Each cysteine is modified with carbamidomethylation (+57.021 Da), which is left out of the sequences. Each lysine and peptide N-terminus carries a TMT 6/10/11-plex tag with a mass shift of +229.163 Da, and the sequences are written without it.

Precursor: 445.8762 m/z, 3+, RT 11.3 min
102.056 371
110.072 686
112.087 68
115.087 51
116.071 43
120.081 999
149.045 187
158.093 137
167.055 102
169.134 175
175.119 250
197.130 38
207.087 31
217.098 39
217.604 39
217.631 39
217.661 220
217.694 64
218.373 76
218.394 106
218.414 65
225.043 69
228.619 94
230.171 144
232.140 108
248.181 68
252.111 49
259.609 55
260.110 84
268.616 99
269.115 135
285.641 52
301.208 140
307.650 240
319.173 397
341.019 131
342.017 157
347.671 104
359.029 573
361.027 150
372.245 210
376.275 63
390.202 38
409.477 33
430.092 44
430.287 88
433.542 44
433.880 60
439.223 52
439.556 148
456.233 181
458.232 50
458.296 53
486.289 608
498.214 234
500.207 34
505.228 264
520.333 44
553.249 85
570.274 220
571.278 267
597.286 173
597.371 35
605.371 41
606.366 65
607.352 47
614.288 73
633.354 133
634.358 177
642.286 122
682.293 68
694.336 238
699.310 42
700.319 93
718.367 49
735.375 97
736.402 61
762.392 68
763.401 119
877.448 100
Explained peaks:
| m/z | ion |
|---|---|
| 175.119 | y1+ |
| 498.214 | y3+ |
| 597.286 | y4+ |
| 694.336 | y5+ |
| 347.671 | y5++ |
| 390.202 | b1+ |
| 505.228 | b2+ |
| 642.286 | b3+ |
| 158.093 | y1-NH3+ |
| 614.288 | a3+ |
| 110.072 | H immonium |
| 112.087 | R-NH3 immonium |
| 230.171 | tag ion |
Top candidate: CDHPVCYR
ID confidence: 99%
Theoretical neutral mass: 1334.6063 Da
From protein: RING-type E3 ubiquitin transferase (Zfp598, D3ZR64)
Protein positions: 41-48
Organism: Rattus norvegicus
Measured neutral mass: 1334.607 Da
Order not shown by the fragments: C6-Y7

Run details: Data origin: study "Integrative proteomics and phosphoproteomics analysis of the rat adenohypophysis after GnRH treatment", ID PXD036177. organism=Rattus norvegicus. Sample details: material: adenohypophysis; multiplexed conditions: negative control and GnRH (gonadorelin) treated. Proteolysis: trypsin. The measurements used Q Exactive HF as the mass spectrometer and HCD for fragmentation.